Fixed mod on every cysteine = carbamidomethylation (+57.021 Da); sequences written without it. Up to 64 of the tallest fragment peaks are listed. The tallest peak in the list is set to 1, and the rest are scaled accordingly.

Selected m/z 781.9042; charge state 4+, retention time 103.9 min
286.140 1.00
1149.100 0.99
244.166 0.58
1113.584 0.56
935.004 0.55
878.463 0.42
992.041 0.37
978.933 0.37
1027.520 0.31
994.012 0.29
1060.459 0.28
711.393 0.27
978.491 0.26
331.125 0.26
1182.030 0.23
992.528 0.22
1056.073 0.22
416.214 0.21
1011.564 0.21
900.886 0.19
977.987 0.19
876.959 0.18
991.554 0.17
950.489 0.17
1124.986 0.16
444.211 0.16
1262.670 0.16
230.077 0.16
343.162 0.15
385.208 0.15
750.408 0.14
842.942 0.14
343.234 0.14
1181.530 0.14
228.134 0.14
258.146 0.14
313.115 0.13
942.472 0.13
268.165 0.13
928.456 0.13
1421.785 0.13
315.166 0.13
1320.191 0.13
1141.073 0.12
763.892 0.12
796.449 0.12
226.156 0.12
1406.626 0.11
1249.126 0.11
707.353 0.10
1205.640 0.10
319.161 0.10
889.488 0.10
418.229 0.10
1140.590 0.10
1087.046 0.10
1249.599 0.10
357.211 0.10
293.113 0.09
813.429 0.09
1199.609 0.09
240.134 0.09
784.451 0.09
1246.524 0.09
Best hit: ADVVTDGGIADEILANAPLREDHYFVVPK, 0.99
Mods: none | Calculated mass: 3123.5877 Da | Error: +0.0 ppm | Matched intensity: 50% | Cleavages seen: 16 of 28 | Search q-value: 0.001 | Measured neutral mass: 3123.588 Da | Order not shown by the fragments: A1-V3, N16-A17, P18-D22, H23-V26, P28-K29
Peak identities: b3 at 286.140, y20++ at 1149.100, y2 at 244.166, y19++ at 1113.584, y16++ at 935.004, y15++ at 878.463, int(TDGG) at 331.125, y18++ at 1056.073, y17++ at 991.554, y23++ at 1262.670, int(DGG) at 230.077, int(DGGI) at 343.162, b4 at 385.208, y12++ at 750.408, y14++ at 842.942, y3 at 343.234, int(GGI) at 228.134, a3 at 258.146, y24++ at 1320.191, y2-H2O at 226.156, y21++ at 1205.640, y7 at 889.488, y20-NH3++ at 1140.590, a4 at 357.211

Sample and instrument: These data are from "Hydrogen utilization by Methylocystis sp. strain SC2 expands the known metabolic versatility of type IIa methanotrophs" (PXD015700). Sample source (organism): Methylocystis hydrogenophila. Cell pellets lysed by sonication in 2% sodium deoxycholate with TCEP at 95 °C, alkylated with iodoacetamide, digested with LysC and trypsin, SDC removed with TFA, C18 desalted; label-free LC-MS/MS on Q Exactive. Sample conditions: strain: SC2; material: cells. The protease here was trypsin. Instrument | Q Exactive.